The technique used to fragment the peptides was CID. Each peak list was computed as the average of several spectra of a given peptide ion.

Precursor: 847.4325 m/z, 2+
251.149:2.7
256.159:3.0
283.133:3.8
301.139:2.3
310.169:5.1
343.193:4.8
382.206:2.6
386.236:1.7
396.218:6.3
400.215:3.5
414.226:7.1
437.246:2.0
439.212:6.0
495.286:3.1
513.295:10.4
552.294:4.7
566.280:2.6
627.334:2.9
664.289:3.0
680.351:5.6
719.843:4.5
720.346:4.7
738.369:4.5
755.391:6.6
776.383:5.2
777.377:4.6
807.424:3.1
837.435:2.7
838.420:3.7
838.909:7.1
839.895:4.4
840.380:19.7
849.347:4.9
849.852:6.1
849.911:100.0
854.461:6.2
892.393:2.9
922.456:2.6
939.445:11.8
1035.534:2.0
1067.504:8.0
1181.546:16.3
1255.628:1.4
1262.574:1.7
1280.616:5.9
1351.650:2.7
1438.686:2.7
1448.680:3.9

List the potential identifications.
{"AALSAVNQVC(cam)QLEYK": "99%"}

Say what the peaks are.
256.159 -> b3; 310.169 -> y2; 343.193 -> b4; 386.236 -> a5; 396.218 -> b5-H2O; 414.226 -> b5; 439.212 -> y3; 495.286 -> b6-H2O; 513.295 -> b6; 552.294 -> y4; 627.334 -> b7; 680.351 -> y5; 719.843 -> y12 2+; 720.346 -> y12 2+ isotope; 738.369 -> b8-NH3; 755.391 -> b8; 776.383 -> y13 2+; 837.435 -> b9-NH3; 838.420 -> precursor-H2O 2+; 838.909 -> precursor-NH3 2+; 840.380 -> y6; 854.461 -> b9; 939.445 -> y7; 1067.504 -> y8; 1181.546 -> y9; 1255.628 -> b12; 1280.616 -> y10; 1351.650 -> y11; 1438.686 -> y12

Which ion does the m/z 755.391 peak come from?
The annotation at m/z 755.391 is b8, which stands for the first 8 residues (AALSAVNQ), charge 1+.